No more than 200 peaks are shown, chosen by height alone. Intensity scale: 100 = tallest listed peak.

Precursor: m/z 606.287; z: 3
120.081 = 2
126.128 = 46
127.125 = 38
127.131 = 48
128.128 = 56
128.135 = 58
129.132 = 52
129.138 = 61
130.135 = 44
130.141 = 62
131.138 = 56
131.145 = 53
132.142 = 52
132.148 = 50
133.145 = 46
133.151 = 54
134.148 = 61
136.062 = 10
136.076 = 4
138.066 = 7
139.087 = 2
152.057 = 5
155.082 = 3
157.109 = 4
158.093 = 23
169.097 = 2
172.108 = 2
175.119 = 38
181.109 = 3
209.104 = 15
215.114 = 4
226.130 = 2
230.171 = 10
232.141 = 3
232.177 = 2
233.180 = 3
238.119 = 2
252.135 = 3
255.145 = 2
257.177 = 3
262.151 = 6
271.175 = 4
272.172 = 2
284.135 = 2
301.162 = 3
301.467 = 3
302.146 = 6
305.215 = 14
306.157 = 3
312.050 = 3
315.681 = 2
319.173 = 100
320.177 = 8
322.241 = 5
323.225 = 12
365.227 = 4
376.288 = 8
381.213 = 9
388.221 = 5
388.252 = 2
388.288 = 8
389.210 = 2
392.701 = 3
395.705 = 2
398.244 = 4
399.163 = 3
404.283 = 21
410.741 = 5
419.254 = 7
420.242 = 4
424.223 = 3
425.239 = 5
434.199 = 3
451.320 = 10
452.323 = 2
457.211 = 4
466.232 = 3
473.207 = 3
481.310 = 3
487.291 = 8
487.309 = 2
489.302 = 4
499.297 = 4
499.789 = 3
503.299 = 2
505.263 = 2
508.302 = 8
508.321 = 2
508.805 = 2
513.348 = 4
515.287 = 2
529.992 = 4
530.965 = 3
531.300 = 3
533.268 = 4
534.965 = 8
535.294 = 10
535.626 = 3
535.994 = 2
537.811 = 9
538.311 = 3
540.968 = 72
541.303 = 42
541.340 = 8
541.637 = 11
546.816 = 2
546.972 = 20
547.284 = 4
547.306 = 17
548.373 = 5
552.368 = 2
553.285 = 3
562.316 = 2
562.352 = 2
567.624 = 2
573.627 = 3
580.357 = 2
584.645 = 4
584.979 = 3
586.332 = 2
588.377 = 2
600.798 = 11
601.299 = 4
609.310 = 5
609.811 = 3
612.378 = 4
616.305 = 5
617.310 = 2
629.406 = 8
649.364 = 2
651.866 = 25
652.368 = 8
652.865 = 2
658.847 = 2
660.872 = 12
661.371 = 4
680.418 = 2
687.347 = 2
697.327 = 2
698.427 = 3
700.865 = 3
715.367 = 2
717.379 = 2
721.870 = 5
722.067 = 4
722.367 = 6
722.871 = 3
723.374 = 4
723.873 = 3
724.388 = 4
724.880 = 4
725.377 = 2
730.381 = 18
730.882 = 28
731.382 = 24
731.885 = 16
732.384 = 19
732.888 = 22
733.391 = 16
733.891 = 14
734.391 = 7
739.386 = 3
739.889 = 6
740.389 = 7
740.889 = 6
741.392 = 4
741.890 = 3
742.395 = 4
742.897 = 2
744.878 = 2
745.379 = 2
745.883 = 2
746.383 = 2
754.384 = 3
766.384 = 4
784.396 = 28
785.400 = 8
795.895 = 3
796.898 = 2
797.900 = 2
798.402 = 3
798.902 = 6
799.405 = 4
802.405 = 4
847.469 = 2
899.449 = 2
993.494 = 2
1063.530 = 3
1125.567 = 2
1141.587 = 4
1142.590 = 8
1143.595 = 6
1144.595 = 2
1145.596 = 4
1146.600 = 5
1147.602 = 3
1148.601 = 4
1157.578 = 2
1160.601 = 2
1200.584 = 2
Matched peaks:
175.119,y1
232.141,y2
319.173,y3
434.199,y4
547.284,y5
404.283,b1
541.340,b2
271.175,b2 2+
612.378,b3
157.109,y1-H2O
158.093,y1-NH3
215.114,y2-NH3
301.162,y3-H2O
302.146,y3-NH3
616.305,y6-H3PO4
687.347,y7-H3PO4
784.396,y8-H3PO4
392.701,y8-H3PO4 2+
419.254,b5-H3PO4 2+
503.299,b7-H3PO4 2+
376.288,a1
513.348,a2
573.627,precursor-H3PO4 3+
305.215,tag ion
126.128,tag reporter
127.125,tag reporter
127.131,tag reporter
128.128,tag reporter
128.135,tag reporter
129.132,tag reporter
129.138,tag reporter
130.135,tag reporter
130.141,tag reporter
131.138,tag reporter
131.145,tag reporter
132.142,tag reporter
132.148,tag reporter
133.145,tag reporter
133.151,tag reporter
134.148,tag reporter
320.177,y3 M+1
617.310,y6-H3PO4 M+1
785.400,y8-H3PO4 M+1
Ranking:
1. [TMTpro]-VHAS[Phospho]RPAS[Phospho]LDSGR - very strong
Calculated mass: 1815.8355 Da
Cleavages seen: 8 of 12
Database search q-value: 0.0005
Protein match: Girdin (Ccdc88a, Q5SNZ0)
Residues: 1581-1593
Protein's organism: Mus musculus
Order not shown by the fragments: S4-S8

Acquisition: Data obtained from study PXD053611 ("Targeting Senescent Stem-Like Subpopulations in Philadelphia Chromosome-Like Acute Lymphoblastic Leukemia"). Origin (species): Mus musculus. Experimental condition: run type: fraction series; material: leukemia cells from xenograft; health: CRLF2-rearranged Ph-like B-cell acute lymphoblastic leukemia; treatment: ruxolitinib in vivo; extract: TiO2 phosphopeptide enrichment; mixed channels: ruxolitinib 0, 3, 7, 28, 56 days in two xenograft models; fraction: 9. Cleaved with trypsin. Peptides were fragmented with HCD and the spectra were recorded on Q Exactive HF.